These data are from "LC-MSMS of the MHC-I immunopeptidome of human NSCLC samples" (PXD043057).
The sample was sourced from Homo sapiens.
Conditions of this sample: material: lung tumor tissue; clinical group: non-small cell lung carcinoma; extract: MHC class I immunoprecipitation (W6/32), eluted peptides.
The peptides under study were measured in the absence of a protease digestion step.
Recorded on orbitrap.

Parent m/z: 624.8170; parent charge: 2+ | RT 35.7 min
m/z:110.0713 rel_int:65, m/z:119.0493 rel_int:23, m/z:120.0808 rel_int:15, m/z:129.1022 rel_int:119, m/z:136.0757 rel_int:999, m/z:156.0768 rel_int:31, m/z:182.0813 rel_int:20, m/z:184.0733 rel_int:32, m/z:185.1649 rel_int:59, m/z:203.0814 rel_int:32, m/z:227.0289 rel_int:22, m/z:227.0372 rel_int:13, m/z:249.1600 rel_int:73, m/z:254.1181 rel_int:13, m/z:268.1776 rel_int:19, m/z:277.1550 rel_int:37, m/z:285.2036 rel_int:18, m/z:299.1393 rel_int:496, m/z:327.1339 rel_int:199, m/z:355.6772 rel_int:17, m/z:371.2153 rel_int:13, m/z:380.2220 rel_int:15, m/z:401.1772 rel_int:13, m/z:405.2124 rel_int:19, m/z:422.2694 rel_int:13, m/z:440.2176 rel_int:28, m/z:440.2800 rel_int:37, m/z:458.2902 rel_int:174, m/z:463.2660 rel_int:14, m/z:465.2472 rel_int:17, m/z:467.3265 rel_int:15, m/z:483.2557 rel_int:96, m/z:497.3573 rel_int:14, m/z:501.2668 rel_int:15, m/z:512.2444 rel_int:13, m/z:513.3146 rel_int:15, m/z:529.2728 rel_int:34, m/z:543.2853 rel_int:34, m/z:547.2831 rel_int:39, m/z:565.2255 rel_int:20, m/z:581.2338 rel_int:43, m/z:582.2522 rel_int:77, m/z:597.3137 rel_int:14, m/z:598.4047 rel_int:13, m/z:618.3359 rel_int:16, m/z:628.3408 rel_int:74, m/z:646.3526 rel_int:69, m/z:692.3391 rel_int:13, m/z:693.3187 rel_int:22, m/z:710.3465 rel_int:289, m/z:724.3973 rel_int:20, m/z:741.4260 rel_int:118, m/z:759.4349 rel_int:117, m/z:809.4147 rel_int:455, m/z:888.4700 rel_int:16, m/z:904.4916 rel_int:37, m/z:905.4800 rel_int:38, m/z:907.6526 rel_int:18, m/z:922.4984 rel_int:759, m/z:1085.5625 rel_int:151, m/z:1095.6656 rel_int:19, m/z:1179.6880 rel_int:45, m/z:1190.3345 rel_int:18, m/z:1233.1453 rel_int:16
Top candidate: YYLVKREDY - very strong, 98%
Modifications: none; Error: +0.6 ppm; Explained intensity: 72%; Bond coverage: 6 of 8; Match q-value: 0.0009; Precursor neutral mass: 1247.619 Da
Peak labels:
y1 182.0813
y4 582.2522
y5 710.3465
y5²⁺ 355.6772
y6 809.4147
y6²⁺ 405.2124
y7 922.4984
y8 1085.5625
y8²⁺ 543.2853
b2 327.1339
b3 440.2176
y4-NH3 565.2255
y5-H2O 692.3391
y5-NH3 693.3187
y7-H2O 904.4916
y7-NH3 905.4800
a2 299.1393
internal YL-CO 249.1600
internal YL 277.1550
internal KR 285.2036
internal RED 401.1772
internal LVKR 497.3573
internal VKRE 513.3146
internal KRED 529.2728
Imm-Y 136.0757